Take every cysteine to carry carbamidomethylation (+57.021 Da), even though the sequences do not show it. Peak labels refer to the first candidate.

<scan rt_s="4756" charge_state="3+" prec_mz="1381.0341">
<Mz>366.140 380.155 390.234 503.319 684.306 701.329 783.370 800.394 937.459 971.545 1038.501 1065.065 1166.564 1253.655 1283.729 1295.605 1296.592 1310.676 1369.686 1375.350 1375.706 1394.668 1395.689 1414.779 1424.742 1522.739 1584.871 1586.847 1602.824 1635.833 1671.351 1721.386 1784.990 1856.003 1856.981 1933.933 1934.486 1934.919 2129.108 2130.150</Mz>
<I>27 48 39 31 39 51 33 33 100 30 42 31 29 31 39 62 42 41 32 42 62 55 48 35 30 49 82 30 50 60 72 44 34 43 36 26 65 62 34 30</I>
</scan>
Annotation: 390.234 is y3, 503.319 is y4, 684.306 is b7-NH3, 701.329 is b7, 783.370 is b8-NH3, 800.394 is b8, 937.459 is b9, 971.545 is y8, 1038.501 is b10, 1065.065 is y20++, 1166.564 is b11, 1253.655 is y23++, 1283.729 is y11, 1295.605 is b12, 1375.350 is p-NH3+++, 1394.668 is b13, 1414.779 is y12, 1522.739 is b14, 1584.871 is y14, 1602.824 is y29++, 1635.833 is b15, 1671.351 is y30++, 1784.990 is y16, 1856.003 is y17, 1933.933 is b36++, 2129.108 is y20
Rank 1: VMAGDNLVHTQEVQITFEGSEASLGLMGVRPEEILDKK (confidence 99%)
PTMs: none | Precursor error: -1.6 ppm | Species: Dreissena polymorpha | Order not shown by the fragments: V1-L7, T16-E18, G19-E21, S23-L24, G25-L26, G28-R30, P31-I34

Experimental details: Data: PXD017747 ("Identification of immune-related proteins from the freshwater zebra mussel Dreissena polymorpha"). In terms of species, the sample is from Dreissena polymorpha. Protein cleavage by trypsin. Acquisition was done on Q Exactive HF.